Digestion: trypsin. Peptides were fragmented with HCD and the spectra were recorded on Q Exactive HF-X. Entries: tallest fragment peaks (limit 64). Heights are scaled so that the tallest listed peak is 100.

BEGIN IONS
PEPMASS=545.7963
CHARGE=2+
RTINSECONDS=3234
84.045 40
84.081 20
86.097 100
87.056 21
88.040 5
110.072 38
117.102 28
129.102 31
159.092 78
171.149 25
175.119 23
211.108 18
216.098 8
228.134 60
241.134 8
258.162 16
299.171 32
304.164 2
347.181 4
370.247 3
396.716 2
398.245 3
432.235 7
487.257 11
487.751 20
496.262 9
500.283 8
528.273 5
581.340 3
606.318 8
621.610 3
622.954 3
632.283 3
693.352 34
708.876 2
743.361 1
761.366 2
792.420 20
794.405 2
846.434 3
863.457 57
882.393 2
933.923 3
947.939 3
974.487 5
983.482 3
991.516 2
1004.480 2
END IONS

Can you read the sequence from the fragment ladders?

For the precursor at m/z 545.7963 in charge state 2+, the neutral mass is 1089.578 Da.

From a start of water plus a proton (19.018), the y ions read from the C-terminal end:
y1 175.119: +156.101 = R
y2 304.164: +129.045 = E
y? 606.318: +302.154 = a gap (residues unknown)
y? 693.352: +87.034 = S
y? 792.420: +99.068 = V
y? 863.457: +71.037 = A
y? 991.516: +128.059 = Q
Step from the final y ion to the whole peptide (MH+): 99.07 = V

b ladder, starting at 1.007 for a proton, read from the N-terminus:
b2 228.134: +227.127 = a gap that could be A + R, or L/I + N, or Q + V
b3 299.171: +71.037 = A

Result: VQAVS[302.154 Da]ER, incomplete where a mass is shown.

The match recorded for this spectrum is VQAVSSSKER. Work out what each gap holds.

- SSK: calculated 302.159, observed 302.154
Whole peptide: calculated 1089.578 Da, measured 1089.578.

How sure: very strong, 99%
Fragment annotation:
- 84.045: Imm-E-H2O
- 84.081: Imm-K-NH3
- 175.119: y1
- 211.108: b2-NH3
- 228.134: b2
- 299.171: b3
- 304.164: y2
- 347.181: y6++
- 396.716: y7++
- 432.235: y8++
- 487.257: y9-H2O++
- 487.751: y9-NH3++
- 496.262: y9++
- 606.318: y5
- 693.352: y6
- 792.420: y7
- 846.434: y8-NH3
- 863.457: y8
- 974.487: y9-NH3
- 991.516: y9